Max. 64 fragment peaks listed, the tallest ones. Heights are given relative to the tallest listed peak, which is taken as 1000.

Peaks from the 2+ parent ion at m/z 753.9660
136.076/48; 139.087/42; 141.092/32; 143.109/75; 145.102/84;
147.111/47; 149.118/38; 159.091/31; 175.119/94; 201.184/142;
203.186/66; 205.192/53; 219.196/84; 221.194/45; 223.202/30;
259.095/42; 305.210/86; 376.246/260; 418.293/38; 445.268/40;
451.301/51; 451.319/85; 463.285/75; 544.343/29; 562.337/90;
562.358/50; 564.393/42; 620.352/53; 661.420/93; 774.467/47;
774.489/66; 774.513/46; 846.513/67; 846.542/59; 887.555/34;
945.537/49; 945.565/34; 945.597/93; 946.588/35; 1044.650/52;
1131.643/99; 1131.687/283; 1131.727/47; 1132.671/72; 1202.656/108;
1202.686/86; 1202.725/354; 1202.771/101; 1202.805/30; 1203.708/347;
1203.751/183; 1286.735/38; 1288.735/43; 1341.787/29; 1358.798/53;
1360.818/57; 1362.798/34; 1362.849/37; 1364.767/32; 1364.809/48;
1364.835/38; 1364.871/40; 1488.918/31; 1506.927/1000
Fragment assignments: y1 175.119 | cleaved tag 305.210 | b1 376.246 | b2-H2O 445.268 | b2 463.285 | b3-H2O 544.343 | b3 562.358 | y5 620.352 | b4 661.420 | b5 774.513 | y7 846.513 | y8 945.597 | y9 1044.650 | y10 1131.687 | p 1506.927
Peptide call: [iTRAQ8plex]-ASVVLIQAFVR
Estimated confidence: very high
Modified residues: an iTRAQ 8-plex tag on the N-terminus
Formula: C63[13C]7H119N18[15N]O17
Calculated mass: 1505.9237 Da
Bonds covered: 7 of 10
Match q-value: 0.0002

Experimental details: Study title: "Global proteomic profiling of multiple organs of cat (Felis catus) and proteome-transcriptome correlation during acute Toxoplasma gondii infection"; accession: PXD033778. Sample organism: Felis catus. Sample details: time: 7 days post-infection. Protein digestion was performed with trypsin. The peptides were measured on TripleTOF 5600.